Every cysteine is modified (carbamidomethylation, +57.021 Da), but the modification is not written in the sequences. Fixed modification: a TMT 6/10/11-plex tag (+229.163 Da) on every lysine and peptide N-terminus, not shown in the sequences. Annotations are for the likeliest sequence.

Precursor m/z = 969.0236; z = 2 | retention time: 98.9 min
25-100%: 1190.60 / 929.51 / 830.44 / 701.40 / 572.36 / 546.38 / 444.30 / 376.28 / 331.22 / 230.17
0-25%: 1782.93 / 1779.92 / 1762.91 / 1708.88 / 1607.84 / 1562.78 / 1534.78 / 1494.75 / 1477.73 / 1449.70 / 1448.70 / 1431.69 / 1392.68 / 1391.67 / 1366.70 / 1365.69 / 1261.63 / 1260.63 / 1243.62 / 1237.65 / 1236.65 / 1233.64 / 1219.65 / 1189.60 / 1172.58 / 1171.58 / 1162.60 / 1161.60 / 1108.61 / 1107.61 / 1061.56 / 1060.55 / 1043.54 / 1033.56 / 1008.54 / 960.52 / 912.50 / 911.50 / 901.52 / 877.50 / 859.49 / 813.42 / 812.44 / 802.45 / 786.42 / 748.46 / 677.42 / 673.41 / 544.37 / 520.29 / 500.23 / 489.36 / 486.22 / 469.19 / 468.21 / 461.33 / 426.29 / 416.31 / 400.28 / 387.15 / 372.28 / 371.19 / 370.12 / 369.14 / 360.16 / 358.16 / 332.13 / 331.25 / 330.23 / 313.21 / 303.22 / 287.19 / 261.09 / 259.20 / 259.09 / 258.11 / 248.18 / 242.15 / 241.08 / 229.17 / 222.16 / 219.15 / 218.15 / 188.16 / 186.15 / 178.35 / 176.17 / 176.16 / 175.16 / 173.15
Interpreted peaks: 230.17 -> tag ion; 241.08 -> EE-H2O internal; 242.15 -> LQ internal; 258.11 -> QE internal; 259.09 -> EE internal; 261.09 -> ME internal; 303.22 -> a1; 331.22 -> b1; 332.13 -> MEA internal; 358.16 -> EEV internal; 360.16 -> EVM internal; 369.14 -> QEE-H2O internal; 371.19 -> LQE internal; 376.28 -> y1; 387.15 -> QEE internal; 416.31 -> a2; 426.29 -> b2-H2O; 444.30 -> b2; 486.22 -> QEEV internal; 489.36 -> y2; 500.23 -> LQEE internal; 544.37 -> a3; 546.38 -> y3; 572.36 -> b3; 673.41 -> a4; 677.42 -> y4; 701.40 -> b4; 748.46 -> y5; 802.45 -> a5; 812.44 -> b5-H2O; 813.42 -> b5-NH3; 830.44 -> b5; 859.49 -> y6-H2O; 877.50 -> y6; 901.52 -> a6; 911.50 -> b6-H2O; 912.50 -> b6-H2O iso1; 929.51 -> b6; 960.52 -> precursor-NH3 2+; 1008.54 -> y7; 1060.55 -> b7; 1061.56 -> b7 iso1; 1107.61 -> y8; 1161.60 -> a8; 1171.58 -> b8-H2O; 1189.60 -> b8; 1236.65 -> y9; 1260.63 -> b9; 1261.63 -> b9 iso1; 1365.69 -> y10; 1391.67 -> b10; 1448.70 -> b11
Match: TLQEEVMEAMGIK (near certain, 99%)
Formula: C78[13C]8H147N17[15N]2O26S2; Mass error: -4.6 ppm; Bonds covered: 12 of 12; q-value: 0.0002; Protein match: Large ribosomal subunit protein uL24m (MRPL24, Q96A35); Neutral mass: 1936.033 Da; Residues the ladder does not order: none

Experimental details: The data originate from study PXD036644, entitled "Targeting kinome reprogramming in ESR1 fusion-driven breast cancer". Organisms in this study: Homo sapiens and Mus musculus. Sample details: material: patient-derived xenograft tumor; clinical group: ER-positive breast cancer; fraction: 04. The enzyme used for digestion was trypsin. The measurements used LTQ Orbitrap as the mass spectrometer and HCD for fragmentation.